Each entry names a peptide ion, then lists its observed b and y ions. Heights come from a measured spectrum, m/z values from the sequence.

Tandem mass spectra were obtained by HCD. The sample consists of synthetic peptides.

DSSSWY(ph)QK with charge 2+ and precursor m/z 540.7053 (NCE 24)
147.11[110] (y1)
203.07[480] (b2)
275.17[90] (y2)
290.10[70] (b3)
352.64[100] (y4^2)
377.13[70] (b4)
396.16[140] (y5^2)
439.68[500] (y6^2)
483.19[140] (y7^2)
518.20[650] (y3)
563.21[20] (b5)
704.28[840] (y4)
791.31[1000] (y5)
806.24[20] (b6)
878.34[990] (y6)
934.30[20] (b7)
965.38[20] (y7)

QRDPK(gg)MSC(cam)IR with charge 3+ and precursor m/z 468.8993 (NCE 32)
175.12[150] (y1)
268.14[90] (y4^2)
285.17[50] (b2)
288.20[60] (y2)
370.20[20] (b5^2)
400.19[770] (b3)
448.23[150] (y3)
497.25[280] (b4)
503.25[390] (y7^2)
535.27[780] (y4)
638.82[50] (y9^2)
666.31[1000] (y5)
739.38[70] (b5)
908.44[100] (y6)
1005.50[20] (y7)

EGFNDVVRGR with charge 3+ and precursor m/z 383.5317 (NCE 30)
175.12[50] (y1)
194.62[30] (y3^2)
232.14[50] (y2)
244.16[100] (y4^2)
293.69[550] (y5^2)
351.21[500] (y6^2)
408.23[1000] (y7^2)
481.76[250] (y8^2)
487.31[10] (y4)
510.27[210] (y9^2)

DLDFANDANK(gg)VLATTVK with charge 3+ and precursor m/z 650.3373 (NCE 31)
147.11[200] (y1)
229.12[770] (b2)
246.18[120] (y2)
344.15[680] (b3)
347.23[210] (y3)
448.28[340] (y4)
487.31[40] (y8^2)
491.21[60] (b4)
519.31[630] (y5)
544.33[90] (y9^2)
562.25[40] (b5)
579.85[120] (y10^2)
632.40[920] (y6)
637.36[220] (y11^2)
694.38[440] (y12^2)
729.90[650] (y13^2)
731.47[620] (y7)
803.43[500] (y14^2)
860.95[1000] (y15^2)
973.60[180] (y8)
1087.65[230] (y9)
1158.68[140] (y10)
1273.71[120] (y11)
1387.75[60] (y12)
1458.79[40] (y13)

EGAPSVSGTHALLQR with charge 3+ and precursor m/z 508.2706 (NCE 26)
175.12[17] (y1)
187.07[119] (b2)
258.11[68] (b3)
303.18[17] (y2)
369.22[51] (y6^2)
416.26[51] (y3)
448.26[102] (y8^2)
491.78[678] (y9^2)
529.35[85] (y4)
541.31[390] (y10^2)
584.83[577] (y11^2)
600.38[102] (y5)
633.35[1000] (y12^2)
668.87[51] (y13^2)
697.38[51] (y14^2)
737.44[51] (y6)
895.51[34] (y8)
982.54[68] (y9)

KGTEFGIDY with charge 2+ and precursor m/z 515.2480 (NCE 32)
182.08[1000] (y1)
186.12[30] (b2)
287.17[30] (b3)
297.11[500] (y2)
416.21[100] (b4)
563.28[110] (b5)
620.30[390] (b6)
733.39[410] (b7)
848.41[550] (b8)

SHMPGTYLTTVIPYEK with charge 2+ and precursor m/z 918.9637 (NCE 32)
147.11[40] (y1)
225.10[1000] (b2)
276.16[70] (y2)
356.14[780] (b3)
439.22[40] (y3)
536.27[510] (y4)
611.26[20] (b6)
649.36[80] (y5)
741.40[20] (y13^2)
748.42[20] (y6)
774.32[20] (b7)
806.92[30] (y14^2)
849.47[30] (y7)
887.41[40] (b8)
950.52[40] (y8)
1063.60[20] (y9)
1089.50[20] (b10)
1188.57[40] (b11)
1226.67[20] (y10)
1301.66[60] (b12)
1384.74[20] (y12)
1481.79[270] (y13)
1612.83[30] (y14)